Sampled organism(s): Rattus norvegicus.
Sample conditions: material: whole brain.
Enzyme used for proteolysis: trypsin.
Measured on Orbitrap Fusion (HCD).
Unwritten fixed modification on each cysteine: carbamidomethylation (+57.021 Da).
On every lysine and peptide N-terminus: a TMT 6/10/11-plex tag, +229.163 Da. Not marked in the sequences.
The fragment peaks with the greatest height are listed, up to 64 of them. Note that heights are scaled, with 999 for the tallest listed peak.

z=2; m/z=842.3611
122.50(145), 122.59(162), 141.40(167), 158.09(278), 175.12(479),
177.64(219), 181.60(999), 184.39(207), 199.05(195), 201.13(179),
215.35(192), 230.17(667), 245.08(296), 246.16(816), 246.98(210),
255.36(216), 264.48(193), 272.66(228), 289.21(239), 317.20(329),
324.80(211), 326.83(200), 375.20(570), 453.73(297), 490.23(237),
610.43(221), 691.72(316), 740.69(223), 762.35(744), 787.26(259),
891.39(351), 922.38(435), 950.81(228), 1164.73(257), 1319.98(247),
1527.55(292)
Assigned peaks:
158.09 y1-17
175.12 y1
230.17 tag ion
246.16 y2
289.21 a1
317.20 b1
375.20 y3
490.23 y4
762.35 b6
891.39 b7
922.38 y8
Match: SGSGEDESSEDEAR (near certain, 99%)
Mods: only the fixed ones; Chemical formula: C61[13C]4H103N18[15N]O33; Calculated monoisotopic mass: 1682.7070 Da; Precursor mass error: +0.4 ppm; Protein: RNA polymerase II-associated factor 1 homolog (Paf1, Q4V886); Protein positions: 432-445; Observed mass: 1682.708 Da